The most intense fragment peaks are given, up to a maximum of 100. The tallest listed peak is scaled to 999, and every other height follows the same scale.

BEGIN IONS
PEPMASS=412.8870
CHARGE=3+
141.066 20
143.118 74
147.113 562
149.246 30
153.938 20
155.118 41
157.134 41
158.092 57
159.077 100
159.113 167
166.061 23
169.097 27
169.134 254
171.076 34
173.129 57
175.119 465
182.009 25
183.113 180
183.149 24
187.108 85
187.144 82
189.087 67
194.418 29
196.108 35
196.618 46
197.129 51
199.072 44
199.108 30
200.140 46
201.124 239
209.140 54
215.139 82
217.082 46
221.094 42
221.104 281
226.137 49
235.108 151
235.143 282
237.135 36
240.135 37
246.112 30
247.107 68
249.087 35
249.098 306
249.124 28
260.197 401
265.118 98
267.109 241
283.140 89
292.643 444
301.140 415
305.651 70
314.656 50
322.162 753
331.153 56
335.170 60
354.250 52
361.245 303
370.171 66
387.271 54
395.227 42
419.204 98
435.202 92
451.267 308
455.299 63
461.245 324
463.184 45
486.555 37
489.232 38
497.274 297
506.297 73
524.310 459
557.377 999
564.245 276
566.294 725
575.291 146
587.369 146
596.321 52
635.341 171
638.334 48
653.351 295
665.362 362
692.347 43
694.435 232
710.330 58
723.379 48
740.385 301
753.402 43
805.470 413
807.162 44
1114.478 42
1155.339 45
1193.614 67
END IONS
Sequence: DGKPVSEYTIK
Conf.: firm, 99%
Error: -0.5 ppm | Share of listed intensity explained: 27% | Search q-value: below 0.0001 | Source protein: Biorientation of chromosomes in cell division protein 1-like 1 (Bod1l, E9Q6J5) | Observed mass: 1235.639 Da | Stretches of unproven order: D1-V5
Peak identities:
m/z 147.113: y1
m/z 240.135: b5-H2O 2+
m/z 260.197: y2
m/z 283.140: b3-H2O
m/z 361.245: y3
m/z 489.232: b9 2+
m/z 497.274: b5
m/z 506.297: y4-H2O
m/z 524.310: y4
m/z 566.294: b6-H2O
m/z 635.341: y5-H2O
m/z 653.351: y5
m/z 740.385: y6

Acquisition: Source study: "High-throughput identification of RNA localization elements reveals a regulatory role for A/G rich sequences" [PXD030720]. Organism of origin: Mus musculus. The study identifies RNA sequence elements in mouse 3′ UTRs that direct transcripts to neurites, using a massively parallel reporter assay in neuronal cell lines. Proteins binding the identified localization elements were found by pull-down with desthiobiotinylated RNA probes from lysates of differentiated CAD or N2a cells, followed by LC-MS/MS. Sample conditions: material: RNA pull-down eluate from differentiated neuronal cell lysate; extract: desthiobiotinylated RNA affinity purification. Proteolysis was carried out with trypsin. Acquisition was done on Q Exactive HF. Peaks come from MaxQuant's processed lists, in which most multiply charged fragments are given as 1+.